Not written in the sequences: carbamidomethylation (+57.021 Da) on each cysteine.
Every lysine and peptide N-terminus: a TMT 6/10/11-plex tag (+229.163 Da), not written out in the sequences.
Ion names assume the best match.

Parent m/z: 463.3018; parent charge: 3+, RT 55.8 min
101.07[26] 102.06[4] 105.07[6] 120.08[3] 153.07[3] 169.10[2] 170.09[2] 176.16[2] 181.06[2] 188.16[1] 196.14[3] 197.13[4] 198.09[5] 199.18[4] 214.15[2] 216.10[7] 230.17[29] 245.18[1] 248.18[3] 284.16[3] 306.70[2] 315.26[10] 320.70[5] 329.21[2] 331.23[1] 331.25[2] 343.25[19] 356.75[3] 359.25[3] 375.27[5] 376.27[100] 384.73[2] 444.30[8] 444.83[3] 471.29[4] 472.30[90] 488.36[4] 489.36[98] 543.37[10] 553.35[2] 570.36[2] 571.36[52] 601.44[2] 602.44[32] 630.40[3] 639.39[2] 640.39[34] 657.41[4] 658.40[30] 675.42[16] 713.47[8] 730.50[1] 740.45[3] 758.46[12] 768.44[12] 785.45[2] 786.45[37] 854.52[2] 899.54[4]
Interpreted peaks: 376.27 = y1 +K | 489.36 = y2 +L | 245.18 = y2++ | 602.44 = y3 +L | 730.50 = y4 +Q | 343.25 = b1 +I | 472.30 = b2 +E | 571.36 = b3 +V | 658.40 = b4 +S | 786.45 = b5 +Q | 899.54 = b6 +L | 359.25 = y1-NH3 | 713.47 = y4-NH3 | 553.35 = b3-H2O | 640.39 = b4-H2O | 768.44 = b5-H2O | 315.26 = a1 | 444.30 = a2 | 543.37 = a3 | 630.40 = a4 | 758.46 = a5 | 198.09 = internal SQ-H2O | 216.10 = internal SQ | 101.07 = Q immonium | 102.06 = E immonium | 230.17 = cleaved tag
Suggested sequence: IEVSQLLK
Certainty: about even, 50%
Also possible: LEVSQILK (about even, 50%)
I/L variants: identical fragment masses.
Precursor neutral mass: 1386.884 Da

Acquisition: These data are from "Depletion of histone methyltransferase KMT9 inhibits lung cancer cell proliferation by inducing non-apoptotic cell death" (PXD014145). Source species: Homo sapiens. Experimental condition: strain: A549; material: cells; time: 3 days after transfection; medium: DMEM with 10% fetal calf serum; mixed conditions: siControl and siKMT9alpha knock-down, 4 replicates each. The peptides result from digestion with trypsin. MS instrument: Q Exactive | fragmentation: HCD.